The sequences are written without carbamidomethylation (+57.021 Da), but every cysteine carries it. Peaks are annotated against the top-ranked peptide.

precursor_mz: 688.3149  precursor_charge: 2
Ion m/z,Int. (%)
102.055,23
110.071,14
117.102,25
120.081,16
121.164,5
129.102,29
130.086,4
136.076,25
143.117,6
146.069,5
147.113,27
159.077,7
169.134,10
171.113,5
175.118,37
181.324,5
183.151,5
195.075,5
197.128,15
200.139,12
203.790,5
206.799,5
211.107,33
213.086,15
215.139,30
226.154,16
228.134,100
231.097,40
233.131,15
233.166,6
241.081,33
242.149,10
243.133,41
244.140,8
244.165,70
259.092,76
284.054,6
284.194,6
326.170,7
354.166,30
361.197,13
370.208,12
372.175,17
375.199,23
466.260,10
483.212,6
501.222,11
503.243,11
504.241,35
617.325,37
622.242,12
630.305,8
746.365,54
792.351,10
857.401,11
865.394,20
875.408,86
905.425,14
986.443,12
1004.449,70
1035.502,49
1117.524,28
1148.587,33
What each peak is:
  175.118 y1
  375.199 y3
  504.241 y4
  617.325 y5
  746.365 y6
  875.408 y7
  1004.449 y8
  1117.524 y9
  259.092 b2
  372.175 b3
  501.222 b4
  857.401 y7-18
  986.443 y8-18
  241.081 b2-18
  354.166 b3-18
  483.212 b4-18
  102.055 a1
  231.097 a2
  215.139 internal EL-28
  243.133 internal EL
Putative IDs:
  EELEEELEAER [0.50]
  EELEEEIEAER [0.50]
The sequence fits with Ile and with Leu.
Observed mass: 1374.615 Da

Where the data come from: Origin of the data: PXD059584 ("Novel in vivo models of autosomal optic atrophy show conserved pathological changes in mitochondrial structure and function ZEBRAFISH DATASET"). The sample was sourced from Danio rerio. Recorded for this sample: material: larval heads. Digestion of the proteins employed trypsin. The mass spectrometer was Q Exactive. The software merged each recognised isotope cluster into one peak at charge 1.